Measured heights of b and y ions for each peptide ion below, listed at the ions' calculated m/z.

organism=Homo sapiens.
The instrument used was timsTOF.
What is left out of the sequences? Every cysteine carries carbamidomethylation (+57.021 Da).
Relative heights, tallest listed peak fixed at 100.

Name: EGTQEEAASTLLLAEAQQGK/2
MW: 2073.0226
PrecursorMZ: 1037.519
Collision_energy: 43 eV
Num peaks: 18
332.193 51 y3+
460.251 89 y4+
531.289 59 y5+
545.220 38 b5+
660.331 45 y6+
674.263 100 b6+
731.368 45 y7+
745.300 60 b7+
816.337 67 b8+
844.452 72 y8+
957.536 25 y9+
1171.668 54 y11+
1230.585 30 b12+
1258.700 48 y12+
1329.737 55 y13+
1343.669 51 b13+
1400.774 29 y14+
1658.860 37 y16+

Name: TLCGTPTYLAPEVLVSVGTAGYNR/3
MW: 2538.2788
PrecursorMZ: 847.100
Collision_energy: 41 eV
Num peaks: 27
375.170 18 b3+
452.225 27 y3+
509.247 52 y4+
512.265 16 y10++
533.239 22 b5+
568.807 21 y11++
580.284 21 y5+
630.292 28 b6+
681.331 17 y6+
731.339 14 b7+
731.388 37 y14++
738.353 100 y7+
837.421 19 y8+
894.403 24 b8+
924.453 12 y9+
1004.031 29 y19++
1007.487 21 b9+
1023.522 13 y10+
1054.555 15 y20++
1078.524 40 b10+
1136.606 15 y11+
1175.577 16 b11+
1235.674 15 y12+
1304.619 11 b12+
1403.688 16 b13+
1461.770 13 y14+
1516.772 16 b14+

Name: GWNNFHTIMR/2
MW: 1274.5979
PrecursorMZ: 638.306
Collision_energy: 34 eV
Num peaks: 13
244.108 39 b2+
306.159 53 y2+
358.151 100 b3+
419.243 82 y3+
472.194 75 b4+
520.291 67 y4+
619.262 41 b5+
657.350 50 y5+
756.321 88 b6+
804.419 59 y6+
857.369 97 b7+
918.461 70 y7+
1032.504 54 y8+

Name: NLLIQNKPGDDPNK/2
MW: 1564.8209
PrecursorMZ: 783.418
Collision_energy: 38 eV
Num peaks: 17
228.134 64 b2+
341.218 43 b3+
358.208 100 y3+
454.302 55 b4+
473.235 61 y4+
582.361 65 b5+
645.284 27 y6+
696.404 79 b6+
742.337 87 y7+
824.499 41 b7+
921.552 30 b8+
984.474 62 y9+
1093.600 74 b10+
1112.533 35 y10+
1208.627 28 b11+
1225.617 16 y11+
1338.701 25 y12+

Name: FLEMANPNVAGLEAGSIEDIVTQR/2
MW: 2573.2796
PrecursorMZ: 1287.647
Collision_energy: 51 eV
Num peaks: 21
303.178 39 y2+
390.202 55 b3+
404.225 42 y3+
503.294 25 y4+
521.243 56 b4+
616.378 100 y5+
706.323 44 b6+
731.405 64 y6+
860.447 26 y7+
917.419 18 b8+
1016.487 32 b9+
1060.563 34 y9+
1087.524 47 b10+
1117.585 47 y10+
1144.546 21 b11+
1188.622 17 y11+
1257.630 32 b12+
1317.664 22 y12+
1386.672 40 b13+
1487.770 30 y14+
1558.807 28 y15+

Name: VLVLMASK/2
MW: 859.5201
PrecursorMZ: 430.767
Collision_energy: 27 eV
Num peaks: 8
213.160 24 b2+
234.145 20 y2+
305.182 30 y3+
312.228 14 b3+
436.222 34 y4+
549.307 52 y5+
648.375 100 y6+
761.459 20 y7+

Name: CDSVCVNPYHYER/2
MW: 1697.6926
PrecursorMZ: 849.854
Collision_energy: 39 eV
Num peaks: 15
276.065 49 b2+
304.162 38 y2+
363.097 89 b3+
462.165 18 b4+
467.225 47 y3+
604.284 54 y4+
622.196 68 b5+
767.347 38 y5+
835.307 93 b7+
864.400 100 y6+
978.443 47 y7+
1077.511 27 y8+
1237.542 45 y9+
1336.610 27 y10+
1395.546 75 b11+

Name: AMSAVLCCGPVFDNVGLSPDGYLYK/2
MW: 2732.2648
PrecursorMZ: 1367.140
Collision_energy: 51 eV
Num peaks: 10
460.222 79 b5+
643.345 52 y5+
733.337 100 b7+
855.425 43 y7+
942.457 56 y8+
1055.541 52 y9+
1112.562 100 y10+
1146.510 61 b11+
1211.631 47 y11+
1440.701 73 y13+